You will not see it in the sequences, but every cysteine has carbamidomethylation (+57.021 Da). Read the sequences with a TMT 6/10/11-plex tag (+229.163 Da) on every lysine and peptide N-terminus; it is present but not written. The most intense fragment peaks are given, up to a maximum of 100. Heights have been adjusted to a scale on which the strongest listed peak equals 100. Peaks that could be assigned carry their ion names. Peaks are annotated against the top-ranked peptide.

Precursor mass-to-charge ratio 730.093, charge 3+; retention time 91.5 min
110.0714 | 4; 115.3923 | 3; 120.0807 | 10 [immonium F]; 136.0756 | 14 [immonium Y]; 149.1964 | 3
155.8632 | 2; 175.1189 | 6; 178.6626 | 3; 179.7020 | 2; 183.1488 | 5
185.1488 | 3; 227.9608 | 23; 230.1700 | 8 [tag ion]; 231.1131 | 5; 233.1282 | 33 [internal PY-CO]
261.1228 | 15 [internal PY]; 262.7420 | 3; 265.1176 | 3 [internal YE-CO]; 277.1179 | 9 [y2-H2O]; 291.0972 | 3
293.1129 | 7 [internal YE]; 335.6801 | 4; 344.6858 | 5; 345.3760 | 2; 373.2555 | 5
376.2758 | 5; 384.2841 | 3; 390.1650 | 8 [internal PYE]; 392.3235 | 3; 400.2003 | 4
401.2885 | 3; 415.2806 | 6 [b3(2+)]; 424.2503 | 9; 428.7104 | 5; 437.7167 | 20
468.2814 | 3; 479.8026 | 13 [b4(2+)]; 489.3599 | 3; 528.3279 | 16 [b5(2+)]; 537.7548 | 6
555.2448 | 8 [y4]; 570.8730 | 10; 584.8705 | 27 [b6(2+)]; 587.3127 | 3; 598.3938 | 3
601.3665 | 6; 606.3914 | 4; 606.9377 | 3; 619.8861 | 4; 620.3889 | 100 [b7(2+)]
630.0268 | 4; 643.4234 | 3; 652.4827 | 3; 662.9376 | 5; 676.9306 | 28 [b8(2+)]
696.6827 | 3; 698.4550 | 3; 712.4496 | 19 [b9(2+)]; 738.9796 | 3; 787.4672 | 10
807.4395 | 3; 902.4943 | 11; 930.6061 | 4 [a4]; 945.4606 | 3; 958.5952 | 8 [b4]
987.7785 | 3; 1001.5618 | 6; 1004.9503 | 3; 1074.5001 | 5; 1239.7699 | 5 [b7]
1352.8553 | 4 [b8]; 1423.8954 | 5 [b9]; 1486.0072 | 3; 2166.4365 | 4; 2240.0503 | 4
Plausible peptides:
1. KLEEPIALAPIPYEF - 0.99
Modifications: only the fixed ones
Theoretical neutral mass: 2187.2597 Da
From protein: Large ribosomal subunit protein eL21 (RpL21, Q9V9M7)
Position in protein: 143-157
Precursor neutral mass: 2187.257 Da
Specificity: one end was not made by the enzyme

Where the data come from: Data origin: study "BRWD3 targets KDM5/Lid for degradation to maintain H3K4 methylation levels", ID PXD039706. Sample source (organism): Drosophila melanogaster. Digestion enzyme: trypsin. Run on Orbitrap Fusion, fragmented with HCD.